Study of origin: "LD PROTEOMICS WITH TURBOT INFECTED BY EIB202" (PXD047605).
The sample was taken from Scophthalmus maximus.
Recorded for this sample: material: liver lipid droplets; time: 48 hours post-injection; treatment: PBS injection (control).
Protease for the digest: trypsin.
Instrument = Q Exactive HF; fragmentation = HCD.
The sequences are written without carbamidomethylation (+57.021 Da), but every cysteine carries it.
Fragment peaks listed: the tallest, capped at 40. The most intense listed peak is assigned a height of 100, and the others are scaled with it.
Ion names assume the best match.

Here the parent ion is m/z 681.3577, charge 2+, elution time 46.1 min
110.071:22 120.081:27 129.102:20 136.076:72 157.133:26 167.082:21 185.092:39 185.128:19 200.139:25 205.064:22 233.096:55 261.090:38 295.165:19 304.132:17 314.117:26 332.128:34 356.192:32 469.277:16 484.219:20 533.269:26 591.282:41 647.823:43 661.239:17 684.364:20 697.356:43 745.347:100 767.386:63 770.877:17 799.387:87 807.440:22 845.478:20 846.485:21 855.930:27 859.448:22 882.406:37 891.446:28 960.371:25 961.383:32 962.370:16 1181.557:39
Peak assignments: 295.165 is y2+ | 356.192 is b3+ | 469.277 is b4+ | 684.364 is b7+ | 200.139 is a2+ | 136.076 is Y immonium
Ranked matches:
* NIQIAGSPSAQIY (favoured)
Neutral mass: 1360.701 Da